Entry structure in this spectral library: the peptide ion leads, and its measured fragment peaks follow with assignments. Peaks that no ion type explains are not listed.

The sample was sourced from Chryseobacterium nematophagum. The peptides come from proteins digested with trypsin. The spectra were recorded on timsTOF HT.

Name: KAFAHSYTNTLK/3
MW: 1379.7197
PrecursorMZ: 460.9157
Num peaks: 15
401.2200 37 b_4-NH3
418.2431 27 b_4
482.2504 35 y_8 2+
538.2757 38 b_5-NH3
555.3085 21 b_5
576.3344 73 y_5
624.3167 23 b_6-H2O
739.3960 68 y_6
826.4277 100 y_7
878.4474 38 a_8
888.4322 31 b_8-H2O
906.4424 23 b_8
963.5016 24 y_8
1034.5270 32 y_9
1234.6245 30 b_11
Confidence: 99%